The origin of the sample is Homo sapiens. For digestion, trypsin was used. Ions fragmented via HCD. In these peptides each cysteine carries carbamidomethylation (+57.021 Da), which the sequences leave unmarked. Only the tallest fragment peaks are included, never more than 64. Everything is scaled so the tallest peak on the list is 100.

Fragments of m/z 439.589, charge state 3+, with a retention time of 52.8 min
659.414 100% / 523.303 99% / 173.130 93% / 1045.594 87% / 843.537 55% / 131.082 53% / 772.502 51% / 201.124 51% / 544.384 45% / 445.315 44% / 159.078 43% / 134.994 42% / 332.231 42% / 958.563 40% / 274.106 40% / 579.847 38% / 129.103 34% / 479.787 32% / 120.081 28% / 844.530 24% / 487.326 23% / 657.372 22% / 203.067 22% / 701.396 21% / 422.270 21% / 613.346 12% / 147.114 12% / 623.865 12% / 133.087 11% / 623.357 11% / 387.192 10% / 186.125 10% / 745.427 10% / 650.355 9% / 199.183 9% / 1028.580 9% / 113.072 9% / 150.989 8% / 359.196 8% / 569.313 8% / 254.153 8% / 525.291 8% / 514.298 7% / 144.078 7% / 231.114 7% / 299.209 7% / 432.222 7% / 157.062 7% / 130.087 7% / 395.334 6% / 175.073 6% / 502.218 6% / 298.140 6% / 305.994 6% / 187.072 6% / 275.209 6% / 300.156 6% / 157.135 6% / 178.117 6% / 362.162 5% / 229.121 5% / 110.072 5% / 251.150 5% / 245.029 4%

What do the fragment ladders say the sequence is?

Precursor record: m/z 439.589 | charge 3+ | neutral mass 1315.745 Da.

The y ladder begins at 19.018 (water plus a proton) and is read from the C-terminus:
y1 147.114: +128.096 = K
y2 275.209: +128.095 = K
y3 332.231: +57.022 = G
y4 445.315: +113.084 = L/I
y5 544.384: +99.069 = V
y6 659.414: +115.030 = D
y7 772.502: +113.088 = L/I
y8 843.537: +71.035 = A
y9 958.563: +115.026 = a gap consistent with D
y10 1045.594: +87.031 = S
Interval from the last y ion to the full peptide (MH+): 271.16 = an unassigned stretch

b series, read from the N-terminus, starting from a proton (1.007):
b2 159.078: +158.071 = possibly A + S, or G + T
b4 359.196: +200.118 = possibly L/I + S, or T + V

Joining the ladders at b 159.078 and y 1045.594: 113.09 = L/I

From these steps alone: <gap 158.071>LS<gap 115.026>ALDVLGKK. I and L are not distinguished.

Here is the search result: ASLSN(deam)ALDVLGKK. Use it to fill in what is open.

158.071 Da is AS, whose residues add up to 158.069.
115.026 Da is N(deam), whose residues add up to 115.027.
Its calculated mass is 1315.735 Da, and the precursor gives 1315.745.

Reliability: 99%
Matched peaks: 659.414 -> y6, 523.303 -> y10++, 173.130 -> int(SL-CO), 1045.594 -> y10, 843.537 -> y8, 131.082 -> a2, 772.502 -> y7, 201.124 -> int(SL), 544.384 -> y5, 445.315 -> y4, 159.078 -> b2, 332.231 -> y3, 958.563 -> y9, 274.106 -> int(SN(deam)A), 579.847 -> y11++, 129.103 -> y1-H2O, 479.787 -> y9++, 203.067 -> int(SN(deam)), 422.270 -> y8++, 147.114 -> y1, 623.357 -> y12++, 387.192 -> int(LSN(deam)A), 186.125 -> int(GK), 1028.580 -> y10-NH3, 359.196 -> b4, 254.153 -> b3-H2O, 514.298 -> y10-H2O++, 299.209 -> int(LGK), 130.087 -> y1-NH3, 175.073 -> int(SN(deam)-CO), 187.072 -> int(N(deam)A), 275.209 -> y2, 300.156 -> int(N(deam)AL), 229.121 -> int(LD)